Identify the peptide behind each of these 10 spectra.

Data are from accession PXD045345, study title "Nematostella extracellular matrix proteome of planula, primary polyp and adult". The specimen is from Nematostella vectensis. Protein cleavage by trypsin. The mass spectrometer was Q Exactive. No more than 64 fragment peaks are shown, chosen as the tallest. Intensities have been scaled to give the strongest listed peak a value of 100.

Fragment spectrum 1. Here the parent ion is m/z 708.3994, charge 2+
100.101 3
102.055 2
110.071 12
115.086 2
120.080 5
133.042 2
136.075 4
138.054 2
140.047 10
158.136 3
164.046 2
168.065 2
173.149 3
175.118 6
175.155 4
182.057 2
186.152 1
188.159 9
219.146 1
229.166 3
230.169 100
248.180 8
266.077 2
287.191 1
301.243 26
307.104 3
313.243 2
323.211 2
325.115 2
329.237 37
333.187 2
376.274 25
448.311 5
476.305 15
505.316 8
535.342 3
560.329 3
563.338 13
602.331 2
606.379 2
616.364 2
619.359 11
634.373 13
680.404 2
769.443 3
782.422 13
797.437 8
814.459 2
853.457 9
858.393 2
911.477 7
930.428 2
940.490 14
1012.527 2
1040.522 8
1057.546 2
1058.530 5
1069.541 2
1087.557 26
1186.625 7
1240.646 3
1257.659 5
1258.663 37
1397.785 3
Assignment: [TMT6plex]-VGTFYNEK[TMT6plex] (confident, 99%)
Assigned peaks: immonium E = 102.055; immonium F = 120.080; immonium Y = 136.075; intact tag = 230.169; a(1) = 301.243; b(1) = 329.237; y(1) = 376.274; y(2) = 505.316; y(3)-17 = 602.331; a(4) = 606.379; b(4)-18 = 616.364; y(3) = 619.359; b(4) = 634.373; a(5) = 769.443; y(4) = 782.422; b(5) = 797.437; b(6) = 911.477; y(6)-18 = 1012.527; b(7) = 1040.522; y(7)-18 = 1069.541; y(7) = 1087.557

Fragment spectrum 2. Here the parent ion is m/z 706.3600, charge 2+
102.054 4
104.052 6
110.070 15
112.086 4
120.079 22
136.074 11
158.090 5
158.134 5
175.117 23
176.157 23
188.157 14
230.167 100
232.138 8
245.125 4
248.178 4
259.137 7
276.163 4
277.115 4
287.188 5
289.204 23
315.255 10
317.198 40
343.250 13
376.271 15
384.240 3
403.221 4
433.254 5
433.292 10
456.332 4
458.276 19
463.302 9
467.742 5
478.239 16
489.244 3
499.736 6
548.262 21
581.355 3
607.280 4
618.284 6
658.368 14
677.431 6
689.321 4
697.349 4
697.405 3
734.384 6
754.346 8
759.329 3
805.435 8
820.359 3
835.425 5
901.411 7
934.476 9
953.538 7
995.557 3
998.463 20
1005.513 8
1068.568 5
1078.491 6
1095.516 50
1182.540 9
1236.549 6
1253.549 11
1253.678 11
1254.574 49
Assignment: [TMT6plex]-SPPFFEAMTR (confident, 99%)
Assigned peaks: immonium E = 102.054; immonium M = 104.052; immonium R-17 = 112.086; immonium F = 120.079; y(1)-17 = 158.090; y(1) = 175.117; intact tag = 230.167; int PF = 245.125; y(2)-17 = 259.137; y(2) = 276.163; int FE = 277.115; a(1) = 289.204; b(1) = 317.198; y(4) = 478.239; int PPFF = 489.244; y(8)(2+) = 499.736; y(9)(2+) = 548.262; y(5) = 607.280; int PPFFE = 618.284; b(4) = 658.368; int PPFFEA = 689.321; p-18(2+) = 697.349; y(6) = 754.346; b(5) = 805.435; y(7) = 901.411; b(6) = 934.476; y(8) = 998.463; b(7) = 1005.513; y(9)-17 = 1078.491; y(9) = 1095.516

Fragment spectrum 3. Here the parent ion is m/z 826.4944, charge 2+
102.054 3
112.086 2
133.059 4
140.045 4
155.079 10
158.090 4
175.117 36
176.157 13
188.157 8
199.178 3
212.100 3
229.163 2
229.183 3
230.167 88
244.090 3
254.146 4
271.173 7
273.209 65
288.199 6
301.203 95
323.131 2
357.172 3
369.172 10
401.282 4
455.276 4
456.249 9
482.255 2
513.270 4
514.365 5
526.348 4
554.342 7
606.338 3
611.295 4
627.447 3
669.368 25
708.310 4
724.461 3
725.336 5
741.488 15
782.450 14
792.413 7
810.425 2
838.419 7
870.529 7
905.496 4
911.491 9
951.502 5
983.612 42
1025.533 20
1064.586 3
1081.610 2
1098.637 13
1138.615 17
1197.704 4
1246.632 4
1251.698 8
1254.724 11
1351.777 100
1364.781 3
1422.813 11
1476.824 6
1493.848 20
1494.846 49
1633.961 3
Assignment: [TMT6plex]-APGVDLENILILR (confident, 99%)
Assigned peaks: immonium E = 102.054; immonium R-17 = 112.086; int PG = 155.079; y(1)-17 = 158.090; y(1) = 175.117; intact tag = 230.167; int EN = 244.090; int PGV = 254.146; y(2)-17 = 271.173; a(1) = 273.209; y(2) = 288.199; b(1) = 301.203; int LEN = 357.172; int PGVD = 369.172; y(3) = 401.282; b(3) = 455.276; int PGVDL = 482.255; y(4) = 514.365; a(4) = 526.348; b(4) = 554.342; int PGVDLE = 611.295; y(5) = 627.447; b(5) = 669.368; y(6)-17 = 724.461; y(6) = 741.488; b(6) = 782.450; y(7) = 870.529; b(7) = 911.491; y(8) = 983.612; b(8) = 1025.533; y(9)-17 = 1081.610; y(9) = 1098.637; b(9) = 1138.615; y(10) = 1197.704; b(10) = 1251.698; y(11) = 1254.724; y(12) = 1351.777; b(11) = 1364.781

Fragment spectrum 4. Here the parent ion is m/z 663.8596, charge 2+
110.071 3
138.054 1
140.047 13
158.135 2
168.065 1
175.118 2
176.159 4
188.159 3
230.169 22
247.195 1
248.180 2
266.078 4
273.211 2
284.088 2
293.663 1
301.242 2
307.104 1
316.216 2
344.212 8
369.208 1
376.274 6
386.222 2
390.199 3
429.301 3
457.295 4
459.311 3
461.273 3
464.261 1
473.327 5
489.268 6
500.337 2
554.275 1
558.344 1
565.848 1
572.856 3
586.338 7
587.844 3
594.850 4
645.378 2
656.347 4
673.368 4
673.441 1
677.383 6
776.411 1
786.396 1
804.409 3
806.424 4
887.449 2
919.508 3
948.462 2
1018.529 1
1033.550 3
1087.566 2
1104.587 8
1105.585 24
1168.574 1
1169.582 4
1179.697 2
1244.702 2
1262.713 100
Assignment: [TMT6plex]-NLESMM[Oxidation]K[TMT6plex] (fairly confident, 90%)
Assigned peaks: intact tag = 230.169; a(1) = 316.216; b(1) = 344.212; y(1) = 376.274; a(2) = 429.301; b(2) = 457.295; y(2)-64 = 459.311; a(3) = 558.344; b(3) = 586.338; a(4) = 645.378; b(4)-17 = 656.347; b(4) = 673.368; y(4)-64 = 677.383; a(5) = 776.411; b(5)-18 = 786.396; b(5) = 804.409; y(5)-64 = 806.424; b(6)-64 = 887.449; y(6)-64 = 919.508

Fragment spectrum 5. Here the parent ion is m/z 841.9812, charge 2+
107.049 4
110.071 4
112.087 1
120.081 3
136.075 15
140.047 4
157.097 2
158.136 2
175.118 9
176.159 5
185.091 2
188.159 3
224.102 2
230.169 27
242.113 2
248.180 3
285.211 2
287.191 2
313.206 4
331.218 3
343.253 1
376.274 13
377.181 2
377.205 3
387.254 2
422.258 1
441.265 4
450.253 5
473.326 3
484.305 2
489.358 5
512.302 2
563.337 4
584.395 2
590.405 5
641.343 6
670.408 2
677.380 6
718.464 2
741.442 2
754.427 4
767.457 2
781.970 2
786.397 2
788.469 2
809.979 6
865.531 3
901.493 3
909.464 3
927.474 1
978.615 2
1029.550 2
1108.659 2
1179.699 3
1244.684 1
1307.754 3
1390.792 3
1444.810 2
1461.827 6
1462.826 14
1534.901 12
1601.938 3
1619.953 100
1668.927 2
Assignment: [TMT6plex]-M[Oxidation]QAELFQTLK[TMT6plex] (fairly confident, 90%)
Assigned peaks: immonium F = 120.081; intact tag = 230.169; y(1) = 376.274; b(1) = 377.205; b(2)-64 = 441.265; y(2) = 489.358; b(3)-64 = 512.302; y(3) = 590.405; b(4)-64 = 641.343; y(4) = 718.464; b(5)-64 = 754.427; p-64(2+) = 809.979; y(5) = 865.531; b(6)-64 = 901.493; y(6) = 978.615; b(7)-64 = 1029.550

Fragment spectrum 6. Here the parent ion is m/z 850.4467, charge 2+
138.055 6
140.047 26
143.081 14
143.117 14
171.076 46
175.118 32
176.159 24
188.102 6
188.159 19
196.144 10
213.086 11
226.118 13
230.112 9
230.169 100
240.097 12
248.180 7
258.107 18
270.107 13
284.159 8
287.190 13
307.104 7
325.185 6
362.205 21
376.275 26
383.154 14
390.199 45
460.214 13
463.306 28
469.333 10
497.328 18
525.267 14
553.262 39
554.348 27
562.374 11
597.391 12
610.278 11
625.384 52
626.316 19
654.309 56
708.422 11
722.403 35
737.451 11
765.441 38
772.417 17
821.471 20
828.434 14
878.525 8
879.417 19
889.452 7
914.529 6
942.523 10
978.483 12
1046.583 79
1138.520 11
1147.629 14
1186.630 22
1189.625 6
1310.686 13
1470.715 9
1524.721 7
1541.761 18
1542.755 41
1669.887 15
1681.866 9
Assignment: [TMT6plex]-C[Carbamidomethyl]YTPQVC[Carbamidomethyl]VSK[TMT6plex] (confident, 99%)
Assigned peaks: intact tag = 230.169; int PQV = 325.185; a(1) = 362.205; y(1) = 376.275; b(1) = 390.199; y(2) = 463.306; a(2) = 525.267; b(2) = 553.262; y(3) = 562.374; a(3) = 626.316; b(3) = 654.309; y(4) = 722.403; y(5) = 821.471; b(5) = 879.417; b(6) = 978.483; y(7) = 1046.583; b(7) = 1138.520; y(8) = 1147.629; y(9) = 1310.686

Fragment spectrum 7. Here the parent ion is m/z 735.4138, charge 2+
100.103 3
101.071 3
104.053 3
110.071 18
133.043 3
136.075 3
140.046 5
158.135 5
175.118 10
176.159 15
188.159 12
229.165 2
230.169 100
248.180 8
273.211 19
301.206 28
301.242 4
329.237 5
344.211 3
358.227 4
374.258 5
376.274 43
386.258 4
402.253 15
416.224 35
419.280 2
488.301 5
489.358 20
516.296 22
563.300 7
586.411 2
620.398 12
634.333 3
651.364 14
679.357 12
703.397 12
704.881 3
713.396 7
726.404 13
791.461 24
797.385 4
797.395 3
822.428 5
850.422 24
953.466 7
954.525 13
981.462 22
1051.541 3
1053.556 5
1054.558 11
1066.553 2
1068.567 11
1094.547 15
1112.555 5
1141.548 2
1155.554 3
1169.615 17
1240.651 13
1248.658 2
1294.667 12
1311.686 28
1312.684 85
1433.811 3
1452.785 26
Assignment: [TMT6plex]-ATNYGNMLK[TMT6plex] (confident, 99%)
Assigned peaks: immonium M = 104.053; immonium Y = 136.075; intact tag = 230.169; a(1) = 273.211; b(1) = 301.206; a(2) = 374.258; y(1) = 376.274; b(2) = 402.253; a(3) = 488.301; y(2) = 489.358; b(3) = 516.296; y(3) = 620.398; a(4) = 651.364; b(4) = 679.357; p-18(2+) = 726.404; y(5) = 791.461; a(6) = 822.428; b(6) = 850.422; a(7) = 953.466; y(6) = 954.525; b(7) = 981.462; y(7)-17 = 1051.541; a(8) = 1066.553; y(7) = 1068.567; b(8) = 1094.547; y(8) = 1169.615

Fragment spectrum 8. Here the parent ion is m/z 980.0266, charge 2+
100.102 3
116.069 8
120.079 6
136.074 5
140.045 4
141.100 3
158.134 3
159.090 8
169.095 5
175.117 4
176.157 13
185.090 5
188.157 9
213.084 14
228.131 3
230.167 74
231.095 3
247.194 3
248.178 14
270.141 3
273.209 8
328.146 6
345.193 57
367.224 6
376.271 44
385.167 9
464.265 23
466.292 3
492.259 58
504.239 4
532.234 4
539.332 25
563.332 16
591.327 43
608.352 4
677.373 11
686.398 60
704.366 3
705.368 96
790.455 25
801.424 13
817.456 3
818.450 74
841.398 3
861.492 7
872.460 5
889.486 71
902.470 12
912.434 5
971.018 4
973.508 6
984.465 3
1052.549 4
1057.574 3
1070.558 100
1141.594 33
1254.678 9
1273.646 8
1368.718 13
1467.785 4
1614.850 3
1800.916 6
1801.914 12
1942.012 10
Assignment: [TMT6plex]-DFVNLAPATDFYK[TMT6plex] (confident, 99%)
Assigned peaks: immonium F = 120.079; immonium Y = 136.074; int AP-28 = 141.100; int AP = 169.095; int NL = 228.131; intact tag = 230.167; int PAT = 270.141; b(1) = 345.193; y(1) = 376.271; int PATD = 385.167; a(2) = 464.265; b(2) = 492.259; int PATDF = 532.234; y(2) = 539.332; a(3) = 563.332; b(3) = 591.327; a(4) = 677.373; y(3) = 686.398; b(4) = 705.368; a(5) = 790.455; y(4) = 801.424; b(5) = 818.450; a(6) = 861.492; b(6)-17 = 872.460; b(6) = 889.486; y(5) = 902.470; p-18(2+) = 971.018; y(6) = 973.508; y(7)-18 = 1052.549; b(8) = 1057.574; y(7) = 1070.558; y(8) = 1141.594; y(9) = 1254.678; b(10) = 1273.646; y(10) = 1368.718; y(11) = 1467.785; y(12) = 1614.850

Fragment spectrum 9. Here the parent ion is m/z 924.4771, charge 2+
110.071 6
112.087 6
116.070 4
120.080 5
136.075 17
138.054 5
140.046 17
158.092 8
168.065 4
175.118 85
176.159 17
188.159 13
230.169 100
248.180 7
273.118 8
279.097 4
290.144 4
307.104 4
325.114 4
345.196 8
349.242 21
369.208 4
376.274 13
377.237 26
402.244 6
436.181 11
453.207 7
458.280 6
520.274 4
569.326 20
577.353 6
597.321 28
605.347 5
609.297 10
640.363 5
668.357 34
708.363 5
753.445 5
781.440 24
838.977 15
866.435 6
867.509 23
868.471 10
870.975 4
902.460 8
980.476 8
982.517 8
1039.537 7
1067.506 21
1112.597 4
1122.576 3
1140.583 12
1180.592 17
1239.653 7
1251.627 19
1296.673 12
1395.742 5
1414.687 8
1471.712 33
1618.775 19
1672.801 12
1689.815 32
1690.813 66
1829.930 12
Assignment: [TMT6plex]-FGYALSNGTVGVYDR (confident, 99%)
Assigned peaks: immonium R-17 = 112.087; immonium F = 120.080; immonium Y = 136.075; y(1)-17 = 158.092; y(1) = 175.118; intact tag = 230.169; y(2)-17 = 273.118; int YD = 279.097; y(2) = 290.144; a(1) = 349.242; b(1) = 377.237; y(3)-17 = 436.181; y(3) = 453.207; a(3) = 569.326; b(3) = 597.321; y(5) = 609.297; a(4) = 640.363; b(4) = 668.357; y(6) = 708.363; a(5) = 753.445; b(5) = 781.440; y(8) = 866.435; b(6) = 868.471; y(9) = 980.476; b(7) = 982.517; b(8) = 1039.537; y(10) = 1067.506; b(9)-18 = 1122.576; b(9) = 1140.583; y(11) = 1180.592; b(10) = 1239.653; y(12) = 1251.627; b(11) = 1296.673; b(12) = 1395.742; y(13) = 1414.687; y(14) = 1471.712

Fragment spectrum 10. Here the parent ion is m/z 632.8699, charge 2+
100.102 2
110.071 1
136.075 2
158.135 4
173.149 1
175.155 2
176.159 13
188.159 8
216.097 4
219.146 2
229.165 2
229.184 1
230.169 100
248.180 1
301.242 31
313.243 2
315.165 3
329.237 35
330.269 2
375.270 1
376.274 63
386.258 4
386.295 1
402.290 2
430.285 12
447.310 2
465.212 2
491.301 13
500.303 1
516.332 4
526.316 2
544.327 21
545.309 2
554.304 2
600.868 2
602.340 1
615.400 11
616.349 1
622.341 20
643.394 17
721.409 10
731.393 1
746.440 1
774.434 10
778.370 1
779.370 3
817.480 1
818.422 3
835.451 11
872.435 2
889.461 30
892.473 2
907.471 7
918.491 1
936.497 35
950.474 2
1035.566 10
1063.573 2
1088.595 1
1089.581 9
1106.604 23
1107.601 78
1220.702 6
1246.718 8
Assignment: [TMT6plex]-VTNVMDK[TMT6plex] (confident, 99%)
Assigned peaks: int TN = 216.097; intact tag = 230.169; a(1) = 301.242; int TNV = 315.165; b(1) = 329.237; y(1) = 376.274; a(2) = 402.290; b(2) = 430.285; y(2) = 491.301; a(3) = 516.332; b(3)-18 = 526.316; b(3) = 544.327; a(4) = 615.400; y(3) = 622.341; b(4) = 643.394; y(4) = 721.409; a(5) = 746.440; b(5) = 774.434; y(5)-17 = 818.422; y(5) = 835.451; b(6)-17 = 872.435; b(6) = 889.461; y(6)-18 = 918.491; y(6) = 936.497